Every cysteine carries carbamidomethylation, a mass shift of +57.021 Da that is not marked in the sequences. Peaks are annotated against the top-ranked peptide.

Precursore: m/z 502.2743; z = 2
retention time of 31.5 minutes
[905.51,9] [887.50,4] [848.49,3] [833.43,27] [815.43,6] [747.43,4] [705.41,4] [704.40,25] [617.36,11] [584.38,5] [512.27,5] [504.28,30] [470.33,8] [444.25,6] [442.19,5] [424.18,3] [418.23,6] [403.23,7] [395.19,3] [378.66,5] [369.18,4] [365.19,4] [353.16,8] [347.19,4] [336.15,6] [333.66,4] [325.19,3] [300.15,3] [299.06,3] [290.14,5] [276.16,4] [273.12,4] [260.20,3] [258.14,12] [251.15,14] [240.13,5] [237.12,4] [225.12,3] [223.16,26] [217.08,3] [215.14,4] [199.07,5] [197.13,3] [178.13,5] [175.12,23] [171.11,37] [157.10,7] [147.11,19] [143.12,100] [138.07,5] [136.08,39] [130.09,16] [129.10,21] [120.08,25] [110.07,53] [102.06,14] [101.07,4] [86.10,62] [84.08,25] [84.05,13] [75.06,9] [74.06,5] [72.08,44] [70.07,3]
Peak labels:
74.06 imm T
84.05 imm E-H2O
86.10 imm L/I
102.06 imm E
143.12 a2
171.11 b2
175.12 y1
197.13 internal IT-H2O
199.07 internal ES-H2O
215.14 internal IT
217.08 internal ES
273.12 y2-NH3
300.15 b3
369.18 b4-H2O
403.23 y3
504.28 y4
617.36 y5
704.40 y6
815.43 y7-H2O
833.43 y7
Putative peptide: GIESITLDR
Certainty: confident, 99%
Next best: none in contention
Error: -0.5 ppm
Backbone bonds with an ion: 6 of 8
Protein match: Argininosuccinate synthase (argG, B8GXL9)
Protein positions: 294-302
Protein's organism: Caulobacter vibrioides
Probably mixed in: VGTYNPLLK/2 at m/z 502.79, with y1 147.11, b2 157.10, b3 258.14, y2 260.20, y4 470.33, y5 584.38, y7 848.49, y8 905.51

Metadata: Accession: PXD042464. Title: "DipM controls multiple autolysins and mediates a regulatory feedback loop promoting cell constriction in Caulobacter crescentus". Species sampled: Caulobacter vibrioides. The proteins underwent trypsin digestion. Spectra were recorded on Q Exactive Plus using HCD fragmentation.